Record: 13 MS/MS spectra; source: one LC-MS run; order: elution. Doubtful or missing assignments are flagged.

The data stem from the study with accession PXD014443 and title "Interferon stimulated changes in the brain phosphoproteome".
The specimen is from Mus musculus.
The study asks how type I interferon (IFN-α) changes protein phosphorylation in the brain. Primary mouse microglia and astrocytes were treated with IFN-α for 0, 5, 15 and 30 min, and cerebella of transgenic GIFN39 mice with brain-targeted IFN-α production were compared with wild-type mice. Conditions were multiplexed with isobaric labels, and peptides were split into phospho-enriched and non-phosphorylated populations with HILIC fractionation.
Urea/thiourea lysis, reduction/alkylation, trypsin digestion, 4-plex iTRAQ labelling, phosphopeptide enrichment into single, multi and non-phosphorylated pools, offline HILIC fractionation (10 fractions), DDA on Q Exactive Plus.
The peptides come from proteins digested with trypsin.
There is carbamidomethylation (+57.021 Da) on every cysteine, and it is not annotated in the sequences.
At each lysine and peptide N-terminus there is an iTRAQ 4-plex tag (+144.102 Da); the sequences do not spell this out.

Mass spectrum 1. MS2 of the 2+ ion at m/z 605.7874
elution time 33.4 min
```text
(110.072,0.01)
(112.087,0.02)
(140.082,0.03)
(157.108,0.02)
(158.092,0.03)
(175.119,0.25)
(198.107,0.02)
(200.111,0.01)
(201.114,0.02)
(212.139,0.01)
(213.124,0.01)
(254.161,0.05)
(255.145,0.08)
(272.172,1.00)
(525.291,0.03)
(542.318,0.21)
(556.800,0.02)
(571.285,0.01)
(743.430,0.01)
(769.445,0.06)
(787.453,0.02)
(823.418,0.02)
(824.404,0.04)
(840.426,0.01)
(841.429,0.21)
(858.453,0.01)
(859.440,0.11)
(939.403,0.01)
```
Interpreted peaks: R-17 immonium 112.087; y1-18 157.108; y1-17 158.092; y1 175.119; y2-18 254.161; y2-17 255.145; y2 272.172; b4-98 542.318; p-98(2+) 556.800; y5 571.285; b7-98 841.429; b7 939.403
Matches: {"RTGT[Phospho]PSDPR": "70%", "RT[Phospho]GTPSDPR": "20%"}
Measured neutral mass: 1209.560 Da

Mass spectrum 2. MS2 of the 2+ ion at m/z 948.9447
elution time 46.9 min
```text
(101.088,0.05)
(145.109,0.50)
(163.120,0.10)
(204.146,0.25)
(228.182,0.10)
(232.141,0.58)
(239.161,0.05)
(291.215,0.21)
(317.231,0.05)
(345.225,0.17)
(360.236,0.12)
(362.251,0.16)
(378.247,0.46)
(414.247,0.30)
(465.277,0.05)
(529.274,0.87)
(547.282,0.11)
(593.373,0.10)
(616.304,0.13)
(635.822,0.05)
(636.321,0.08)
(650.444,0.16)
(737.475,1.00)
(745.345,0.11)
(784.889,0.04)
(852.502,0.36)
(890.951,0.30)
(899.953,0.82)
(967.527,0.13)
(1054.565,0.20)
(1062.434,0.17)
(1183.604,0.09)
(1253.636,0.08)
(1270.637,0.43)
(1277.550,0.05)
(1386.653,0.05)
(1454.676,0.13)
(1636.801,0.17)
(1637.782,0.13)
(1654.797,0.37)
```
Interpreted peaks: intact tag 145.109; a1 204.146; b1 232.141; y1 291.215; a2 317.231; b2 345.225; y2-18 360.236; y2 378.247; b3-98 414.247; b4-98 529.274; b5-98 616.304; y9(2+) 635.822; y3 650.444; y4 737.475; b6-98 745.345; y5 852.502; p-98(2+) 899.953; y6 967.527; y7 1054.565; b9-98 1062.434; y8 1183.604; y9 1270.637; y11-98 1454.676
Matches: {"SLS[Phospho]DSESDDSKSK": "95%"}
Measured neutral mass: 1895.875 Da; Stretches of unproven order: S3-D4

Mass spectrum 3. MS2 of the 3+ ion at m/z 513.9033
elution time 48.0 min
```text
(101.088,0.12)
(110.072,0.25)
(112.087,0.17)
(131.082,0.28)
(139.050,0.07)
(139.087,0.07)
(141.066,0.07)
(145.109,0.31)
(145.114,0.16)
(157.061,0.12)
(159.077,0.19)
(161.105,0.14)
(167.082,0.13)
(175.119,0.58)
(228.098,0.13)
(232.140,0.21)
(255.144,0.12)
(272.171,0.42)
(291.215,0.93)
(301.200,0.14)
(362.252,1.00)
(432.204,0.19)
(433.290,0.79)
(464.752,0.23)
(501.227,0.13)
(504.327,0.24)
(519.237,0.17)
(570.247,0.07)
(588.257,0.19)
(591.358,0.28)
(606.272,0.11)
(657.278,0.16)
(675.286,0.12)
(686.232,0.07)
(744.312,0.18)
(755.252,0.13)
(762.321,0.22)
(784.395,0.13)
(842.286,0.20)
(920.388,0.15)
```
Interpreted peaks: int(SA-28) 131.082; int(SA-18) 141.066; intact tag 145.109; int(SA) 159.077; b1 232.140; y1 291.215; y2 362.252; b3-98 432.204; y3 433.290; y4 504.327; b4-98 519.237; y5 591.358; b5-98 606.272; b5-18 686.232
Matches: {"SMS[Phospho]SSSSASAAAK": "85%", "SMSS[Phospho]SSSASAAAK": "5%"}
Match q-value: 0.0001; Measured neutral mass: 1538.688 Da; Stretches of unproven order: M2-A8

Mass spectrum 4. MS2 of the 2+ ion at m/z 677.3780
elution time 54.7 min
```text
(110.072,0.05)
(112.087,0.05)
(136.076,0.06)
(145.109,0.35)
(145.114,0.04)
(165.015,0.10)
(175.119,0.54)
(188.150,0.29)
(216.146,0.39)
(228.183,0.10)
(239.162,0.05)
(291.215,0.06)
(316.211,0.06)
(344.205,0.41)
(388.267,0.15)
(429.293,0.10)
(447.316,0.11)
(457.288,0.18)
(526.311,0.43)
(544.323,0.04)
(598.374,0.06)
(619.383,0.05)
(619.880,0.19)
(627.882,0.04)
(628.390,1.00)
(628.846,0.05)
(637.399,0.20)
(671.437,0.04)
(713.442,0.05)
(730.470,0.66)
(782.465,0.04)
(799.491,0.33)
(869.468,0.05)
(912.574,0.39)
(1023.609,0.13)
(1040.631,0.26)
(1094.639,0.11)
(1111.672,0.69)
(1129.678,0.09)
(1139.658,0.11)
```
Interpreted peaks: R-17 immonium 112.087; intact tag 145.109; y1 175.119; a1 188.150; b1 216.146; a2 316.211; b2 344.205; a3 429.293; y2 447.316; b3 457.288; b4-98 526.311; p-98(2+) 628.390; y5-17 713.442; y5 730.470; y6-98 799.491; y7-98 912.574; y8-98 1040.631
Matches: {"AQLS[Phospho]PSVKR": "99%"}
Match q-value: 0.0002; Measured neutral mass: 1352.741 Da; Stretches of unproven order: P5-V7

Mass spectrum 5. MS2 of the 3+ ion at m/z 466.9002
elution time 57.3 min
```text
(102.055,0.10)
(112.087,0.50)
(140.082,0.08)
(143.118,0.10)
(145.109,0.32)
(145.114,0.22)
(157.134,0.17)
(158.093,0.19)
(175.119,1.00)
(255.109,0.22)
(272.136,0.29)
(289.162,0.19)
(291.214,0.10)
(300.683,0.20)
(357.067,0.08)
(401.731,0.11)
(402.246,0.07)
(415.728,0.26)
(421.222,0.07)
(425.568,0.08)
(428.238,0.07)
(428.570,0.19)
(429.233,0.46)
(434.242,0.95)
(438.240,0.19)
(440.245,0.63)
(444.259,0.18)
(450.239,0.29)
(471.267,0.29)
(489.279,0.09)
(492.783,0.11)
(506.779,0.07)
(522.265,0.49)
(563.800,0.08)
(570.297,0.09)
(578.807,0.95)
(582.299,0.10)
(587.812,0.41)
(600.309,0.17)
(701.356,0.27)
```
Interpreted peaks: E immonium 102.055; R-17 immonium 112.087; intact tag 145.109; y1-17 158.093; y1 175.119; y2-17 272.136; y2 289.162; b4(2+) 300.683; y3 402.246; b6(2+) 415.728; y7-98(2+) 429.233; p-98(3+) 434.242; b3 444.259; b7-98(2+) 450.239; y4-98 471.267; b8-98(2+) 506.779; y9-98(2+) 522.265; b9-98(2+) 563.800; y5-98 600.309; y6-98 701.356
Matches: {"LADRTES[Phospho]LNR": "95%"}
Measured neutral mass: 1397.679 Da; Stretches of unproven order: L1-D3, T5-E6

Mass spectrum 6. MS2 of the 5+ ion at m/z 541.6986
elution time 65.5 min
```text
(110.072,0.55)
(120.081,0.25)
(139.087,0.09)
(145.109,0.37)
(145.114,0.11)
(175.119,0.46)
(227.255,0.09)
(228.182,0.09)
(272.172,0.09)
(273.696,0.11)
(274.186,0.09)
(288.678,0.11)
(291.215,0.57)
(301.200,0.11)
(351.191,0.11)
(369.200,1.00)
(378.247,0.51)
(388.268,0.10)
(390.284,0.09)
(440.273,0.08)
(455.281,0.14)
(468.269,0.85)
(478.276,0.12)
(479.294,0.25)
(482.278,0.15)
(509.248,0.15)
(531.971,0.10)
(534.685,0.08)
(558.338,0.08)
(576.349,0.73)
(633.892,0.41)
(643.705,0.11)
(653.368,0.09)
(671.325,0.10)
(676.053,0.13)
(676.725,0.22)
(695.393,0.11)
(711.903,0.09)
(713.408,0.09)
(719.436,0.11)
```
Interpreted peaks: H immonium 110.072; intact tag 145.109; y1-17 274.186; y4(2+) 288.678; y1 291.215; b2-18 351.191; b2 369.200; y2 378.247; a3 440.273; y10(3+) 455.281; b3 468.269; y3 479.294; y4-18 558.338; y4 576.349; y9(2+) 633.892; b11(2+) 671.325; y5-18 695.393; y5 713.408
Matches: {"SHVLPEGRS[Phospho]PGPPALKHPTSK": "90%"}
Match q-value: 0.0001; Measured neutral mass: 2703.457 Da; Stretches of unproven order: S1-H2, L4-G11, P13-K16

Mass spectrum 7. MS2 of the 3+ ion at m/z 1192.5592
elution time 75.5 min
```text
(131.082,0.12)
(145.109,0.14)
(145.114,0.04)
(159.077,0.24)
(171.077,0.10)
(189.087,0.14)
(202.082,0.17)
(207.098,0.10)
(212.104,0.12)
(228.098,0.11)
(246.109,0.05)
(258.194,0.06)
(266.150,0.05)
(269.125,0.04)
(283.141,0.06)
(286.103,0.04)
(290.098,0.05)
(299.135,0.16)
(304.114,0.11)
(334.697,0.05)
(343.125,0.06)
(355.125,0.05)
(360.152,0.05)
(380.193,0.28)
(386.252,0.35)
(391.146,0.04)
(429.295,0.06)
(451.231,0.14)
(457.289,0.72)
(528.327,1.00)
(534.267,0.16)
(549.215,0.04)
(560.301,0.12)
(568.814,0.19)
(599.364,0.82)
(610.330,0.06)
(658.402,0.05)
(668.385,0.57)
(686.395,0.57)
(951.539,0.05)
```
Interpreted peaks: int(AS-28) 131.082; intact tag 145.109; int(AS) 159.077; y2-18 189.087; int(SN) 202.082; y2 207.098; int(SAS-18) 228.098; int(SAS) 246.109; b1 258.194; int(PPA) 266.150; int(PAN) 283.141; y3-17 304.114; int(SASN) 360.152; int(PPAN) 380.193; b2 386.252; y4-17 391.146; a3 429.295; int(PPANA) 451.231; b3 457.289; b4 528.327; y6-17 549.215; b5 599.364; a6 658.402; b6-18 668.385; b6 686.395; b9 951.539
Matches: {"IQAAASPPANATAASDTNAGDRGQTNNAASASASNST": "60%"}
Measured neutral mass: 3574.656 Da

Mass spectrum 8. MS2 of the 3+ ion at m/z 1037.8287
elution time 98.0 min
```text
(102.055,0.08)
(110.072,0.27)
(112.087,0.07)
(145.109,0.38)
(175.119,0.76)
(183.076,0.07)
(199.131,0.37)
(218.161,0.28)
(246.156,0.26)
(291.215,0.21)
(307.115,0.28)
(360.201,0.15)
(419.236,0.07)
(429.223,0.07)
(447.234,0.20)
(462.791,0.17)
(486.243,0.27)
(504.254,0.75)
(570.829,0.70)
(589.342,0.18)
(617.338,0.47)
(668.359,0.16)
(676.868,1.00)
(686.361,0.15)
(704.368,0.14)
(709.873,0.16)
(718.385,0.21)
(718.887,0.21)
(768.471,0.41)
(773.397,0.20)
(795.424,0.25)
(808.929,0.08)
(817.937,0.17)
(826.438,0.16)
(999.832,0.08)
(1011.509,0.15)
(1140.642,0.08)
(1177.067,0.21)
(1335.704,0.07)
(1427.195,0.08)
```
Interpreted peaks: E immonium 102.055; R-17 immonium 112.087; intact tag 145.109; y1 175.119; a1 218.161; b1 246.156; b2 360.201; a3 419.236; b3-18 429.223; b3 447.234; y8(2+) 462.791; b4-18 486.243; b4 504.254; y10(2+) 570.829; a5 589.342; b5 617.338; y12-17(2+) 668.359; y12(2+) 676.868; b6-18 686.361; b6 704.368; y13-18(2+) 718.385; y13-17(2+) 718.887; y7 768.471; b7-98 773.397; y15-17(2+) 817.937; y15(2+) 826.438; y10 1140.642; y12-17 1335.704
Matches: {"TNSGISS[Phospho]ASGGSTEPTTPDSERPAQALLR": "35%", "TNSGISSAS[Phospho]GGSTEPTTPDSERPAQALLR": "20%", "TNSGISSASGGSTEPTT[Phospho]PDSERPAQALLR": "20%", "TNSGISSASGGS[Phospho]TEPTTPDSERPAQALLR": "10%"}
Measured neutral mass: 3110.464 Da

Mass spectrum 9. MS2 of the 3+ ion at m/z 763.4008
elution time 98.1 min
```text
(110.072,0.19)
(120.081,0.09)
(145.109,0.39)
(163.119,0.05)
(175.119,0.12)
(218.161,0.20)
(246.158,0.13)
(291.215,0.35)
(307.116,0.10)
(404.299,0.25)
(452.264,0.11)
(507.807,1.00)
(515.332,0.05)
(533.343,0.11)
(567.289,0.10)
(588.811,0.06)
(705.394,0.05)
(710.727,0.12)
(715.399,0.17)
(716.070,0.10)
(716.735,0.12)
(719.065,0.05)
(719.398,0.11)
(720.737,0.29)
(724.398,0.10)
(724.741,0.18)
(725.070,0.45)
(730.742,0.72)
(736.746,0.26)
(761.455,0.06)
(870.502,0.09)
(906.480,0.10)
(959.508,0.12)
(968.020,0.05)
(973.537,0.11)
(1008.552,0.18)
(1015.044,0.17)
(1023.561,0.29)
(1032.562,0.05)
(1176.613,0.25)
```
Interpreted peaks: F immonium 120.081; intact tag 145.109; a1 218.161; b1 246.158; y1 291.215; y2 404.299; a3 452.264; y7(2+) 507.807; y3-18 515.332; y3 533.343; b4 567.289; b10-98(2+) 588.811; int(PRVEEL) 724.398; p-98(3+) 730.742; y5 761.455; b7-17 906.480; b10-98 1176.613
Matches: {"TSFSLSRPSS[Phospho]PRVEELK": "85%"}
Measured neutral mass: 2287.181 Da; Stretches of unproven order: S2-S4, L5-S10, P11-R12, V13-E14

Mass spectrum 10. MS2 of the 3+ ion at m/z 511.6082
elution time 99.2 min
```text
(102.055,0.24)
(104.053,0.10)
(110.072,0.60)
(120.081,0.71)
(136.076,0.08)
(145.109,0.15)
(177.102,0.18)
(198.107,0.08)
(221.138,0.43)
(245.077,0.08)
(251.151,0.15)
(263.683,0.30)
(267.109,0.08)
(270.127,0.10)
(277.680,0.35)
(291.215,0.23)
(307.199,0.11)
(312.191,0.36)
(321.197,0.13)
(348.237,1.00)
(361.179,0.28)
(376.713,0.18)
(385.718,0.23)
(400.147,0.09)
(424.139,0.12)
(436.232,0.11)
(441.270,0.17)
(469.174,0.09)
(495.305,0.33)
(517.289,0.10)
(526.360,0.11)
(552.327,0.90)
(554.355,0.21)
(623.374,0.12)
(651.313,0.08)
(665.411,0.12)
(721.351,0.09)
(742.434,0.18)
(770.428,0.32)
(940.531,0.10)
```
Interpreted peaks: E immonium 102.055; F immonium 120.081; intact tag 145.109; b3-98(2+) 221.138; b3(2+) 270.127; b4-98(2+) 277.680; y1 291.215; b5-98(2+) 321.197; y2 348.237; b5-18(2+) 361.179; b6-98(2+) 385.718; b3-98 441.270; y3 495.305; y4 552.327; b4-98 554.355; y5 665.411; b5-18 721.351; b6-98 770.428; b8-98 940.531
Matches: {"RAS[Phospho]LSEIGFGK": "99%"}
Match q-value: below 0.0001; Measured neutral mass: 1531.803 Da; Stretches of unproven order: R1-S3, L4-E6

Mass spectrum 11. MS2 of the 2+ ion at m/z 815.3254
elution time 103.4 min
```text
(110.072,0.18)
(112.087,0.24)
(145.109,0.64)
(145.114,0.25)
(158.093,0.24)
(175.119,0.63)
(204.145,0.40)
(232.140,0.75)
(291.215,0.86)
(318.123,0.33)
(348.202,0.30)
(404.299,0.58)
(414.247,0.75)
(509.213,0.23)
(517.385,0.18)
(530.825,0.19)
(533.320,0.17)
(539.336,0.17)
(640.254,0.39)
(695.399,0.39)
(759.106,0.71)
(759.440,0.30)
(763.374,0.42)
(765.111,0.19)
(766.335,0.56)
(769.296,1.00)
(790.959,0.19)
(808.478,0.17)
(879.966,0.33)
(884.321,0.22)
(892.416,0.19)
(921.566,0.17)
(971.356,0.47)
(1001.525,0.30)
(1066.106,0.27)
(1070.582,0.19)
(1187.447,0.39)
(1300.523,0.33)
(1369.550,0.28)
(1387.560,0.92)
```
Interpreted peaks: R-17 immonium 112.087; intact tag 145.109; y1-17 158.093; y1 175.119; a1 204.145; b1 232.140; y2-17 318.123; b3-98 414.247; y4 509.213; y5 640.254; b6-98 763.374; p-98(2+) 766.335; y6 769.296; y7 884.321; b7-98 892.416; y8 971.356; y10-98 1187.447; y11-98 1300.523
Matches: {"SLS[Phospho]FSDEMSSCR": "95%"}
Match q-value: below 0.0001; Measured neutral mass: 1628.636 Da; Stretches of unproven order: L2-F4, S9-C11

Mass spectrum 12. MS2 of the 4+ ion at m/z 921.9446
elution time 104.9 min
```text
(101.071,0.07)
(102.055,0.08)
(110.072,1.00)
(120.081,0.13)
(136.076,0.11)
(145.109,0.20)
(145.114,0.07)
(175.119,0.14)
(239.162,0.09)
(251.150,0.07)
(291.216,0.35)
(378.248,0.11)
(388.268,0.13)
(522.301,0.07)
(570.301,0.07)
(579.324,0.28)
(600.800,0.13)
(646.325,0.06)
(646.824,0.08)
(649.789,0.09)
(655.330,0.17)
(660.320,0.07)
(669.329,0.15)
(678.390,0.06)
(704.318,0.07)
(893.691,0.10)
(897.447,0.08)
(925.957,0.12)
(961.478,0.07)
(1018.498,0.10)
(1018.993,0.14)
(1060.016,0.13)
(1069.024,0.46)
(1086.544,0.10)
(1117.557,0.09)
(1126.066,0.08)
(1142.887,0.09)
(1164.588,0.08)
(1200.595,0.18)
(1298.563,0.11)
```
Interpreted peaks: Q immonium 101.071; E immonium 102.055; H immonium 110.072; F immonium 120.081; Y immonium 136.076; intact tag 145.109; int(HI) 251.150; y1 291.216; y2 378.248; y4 522.301; y5 579.324; b9-98(2+) 600.800; b9(2+) 649.789; b10-98(2+) 669.329; y6 678.390; p-98(4+) 897.447; y17(2+) 925.957; y18(2+) 961.478; y19(2+) 1018.498; y19(2+) 13C 1018.993; y20-18(2+) 1060.016; y20(2+) 1069.024; b8-98 1086.544; y12 1164.588; b9-98 1200.595; b9 1298.563
Matches: {"SS[Phospho]GRVYYFNHITNASQWERPSGGSTVGGSSK": "45%", "S[Phospho]SGRVYYFNHITNASQWERPSGGSTVGGSSK": "40%"}
Measured neutral mass: 3683.749 Da

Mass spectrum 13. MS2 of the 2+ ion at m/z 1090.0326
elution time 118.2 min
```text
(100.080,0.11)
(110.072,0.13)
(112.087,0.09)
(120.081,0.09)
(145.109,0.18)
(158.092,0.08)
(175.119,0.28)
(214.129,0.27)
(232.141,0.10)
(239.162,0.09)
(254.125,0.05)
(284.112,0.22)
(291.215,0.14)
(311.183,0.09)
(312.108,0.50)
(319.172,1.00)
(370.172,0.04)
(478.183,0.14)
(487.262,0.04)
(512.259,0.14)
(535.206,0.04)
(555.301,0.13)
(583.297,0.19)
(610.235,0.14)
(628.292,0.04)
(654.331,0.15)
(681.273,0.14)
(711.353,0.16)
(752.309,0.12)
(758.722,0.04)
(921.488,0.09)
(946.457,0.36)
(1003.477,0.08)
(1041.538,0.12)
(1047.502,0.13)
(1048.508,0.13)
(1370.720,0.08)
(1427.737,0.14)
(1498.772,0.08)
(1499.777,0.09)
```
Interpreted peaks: R-17 immonium 112.087; intact tag 145.109; y1-17 158.092; y1 175.119; a1 284.112; b2-98 311.183; b1 312.108; y3 319.172; int(PSGGA) 370.172; b3-18 478.183; b5-98 512.259; b4-18 535.206; b6-98 583.297; b5 610.235; int(PSQSLD) 628.292; b7-98 654.331; b6 681.273; b8-98 711.353; b7 752.309; b10-98 921.488; y9 946.457; y10 1047.502; y10 13C 1048.508; y13 1370.720; y14 1427.737; y15 1498.772; y15 13C 1499.777
Matches: {"S[Phospho]PSGGAAGPLLTPSQSLDGSR": "95%"}
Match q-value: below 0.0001; Measured neutral mass: 2178.051 Da; Stretches of unproven order: P2-G5, P9-L11, P13-D18, G19-S20